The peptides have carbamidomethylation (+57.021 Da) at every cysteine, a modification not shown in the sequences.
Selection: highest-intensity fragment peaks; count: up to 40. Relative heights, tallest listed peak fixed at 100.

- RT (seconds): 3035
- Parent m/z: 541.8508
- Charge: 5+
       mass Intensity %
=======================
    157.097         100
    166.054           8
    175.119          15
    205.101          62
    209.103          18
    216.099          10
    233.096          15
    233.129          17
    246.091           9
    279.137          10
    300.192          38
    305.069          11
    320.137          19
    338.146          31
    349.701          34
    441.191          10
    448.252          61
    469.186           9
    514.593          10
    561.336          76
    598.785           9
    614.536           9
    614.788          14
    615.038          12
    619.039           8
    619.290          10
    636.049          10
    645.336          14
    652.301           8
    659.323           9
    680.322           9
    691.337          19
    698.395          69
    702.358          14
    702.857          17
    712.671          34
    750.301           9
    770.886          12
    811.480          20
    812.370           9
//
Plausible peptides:
- TMEAHPYSTM(ox)HNSNNYLHLSVSR (fairly confident)
Cleavages seen: 11 of 22
Protein match: Complement C3 (C3, P01027)
Residues: 440-462
Taxon: Mus musculus
Measured neutral mass: 2704.218 Da
Peak identities:
175.12,y1
205.10,a2
209.10,internal-AH
233.10,b2
300.19,internal-LSV
320.14,internal-EAH-H2O
338.15,internal-EAH
349.70,y6^2
448.25,y4
469.19,internal-MEAH
561.34,y5
645.34,y11^2
680.32,y17^3
698.40,y6
702.36,y12^2
702.86,y12^2+i
712.67,y18^3
770.89,y13^2
811.48,y7

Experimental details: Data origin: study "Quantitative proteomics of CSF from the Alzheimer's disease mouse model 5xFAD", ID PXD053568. Sample from Mus musculus. Sample details: material: cerebrospinal fluid. The enzyme used for digestion was trypsin. Spectra were recorded on Q Exactive HF using HCD fragmentation.